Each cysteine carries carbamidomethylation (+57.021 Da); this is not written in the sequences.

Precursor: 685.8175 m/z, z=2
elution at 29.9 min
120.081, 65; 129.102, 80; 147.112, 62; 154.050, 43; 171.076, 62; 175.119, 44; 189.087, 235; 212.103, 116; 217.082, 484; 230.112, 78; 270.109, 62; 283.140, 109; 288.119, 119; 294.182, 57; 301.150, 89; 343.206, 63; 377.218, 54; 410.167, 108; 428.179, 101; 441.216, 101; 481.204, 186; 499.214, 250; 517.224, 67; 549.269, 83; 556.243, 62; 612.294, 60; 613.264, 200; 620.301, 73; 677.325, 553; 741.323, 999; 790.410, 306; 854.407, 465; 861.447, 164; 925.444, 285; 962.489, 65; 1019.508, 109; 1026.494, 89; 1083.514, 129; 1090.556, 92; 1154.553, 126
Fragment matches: y(7) = 741.323, y(7)-CH4SO = 677.325, b(2) = 217.082, y(8) = 854.407, y(8)-CH4SO = 790.410, y(9) = 925.444, b(6)-H2O = 499.214, a(2) = 189.087, y(5) = 613.264, y(9)-CH4SO = 861.447, y(11) = 1083.514, y(12) = 1154.553, b(3) = 288.119, internal-AGT-H2O = 212.103, y(11)-CH4SO = 1019.508, y(3) = 441.216, b(5)-H2O = 428.179, y(12)-CH4SO = 1090.556, internal-AGTA = 301.150, y(10) = 1026.494, y(5)-CH4SO = 549.269, y(1)-H2O = 129.102, internal-AGT = 230.112, y(6)-CH4SO = 620.301, b(6) = 517.224, immonium F = 120.081, y(10)-CH4SO = 962.489, y(1) = 147.112, y(4) = 556.243, b(3)-H2O = 270.109, b(7)-H2O = 612.294, y(2) = 294.182, y(3)-CH4SO = 377.218
Shortlist:
  SEAGTAIGAGDM[Oxidation]FK (0.99)
Theoretical neutral mass: 1369.6184 Da
Backbone bonds with an ion: 11 of 13
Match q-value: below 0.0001
Protein: chitin synthase (SMACR_01800, A0A8S9A744)
Location: 828-841
Neutral mass: 1369.620 Da
Residues whose order the peaks leave open: S1-E2, G8-A9

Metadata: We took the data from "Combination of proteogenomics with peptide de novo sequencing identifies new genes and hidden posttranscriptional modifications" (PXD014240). Material from Sordaria macrospora was analysed. Experimental condition: strain: R19027 (wild type); genotype: wild type; genome: PRJNA391581; material: mycelium; time: 7 days; medium: BMM liquid medium; method: trypsin digestion, pH 8. Peptides were generated by digestion with trypsin.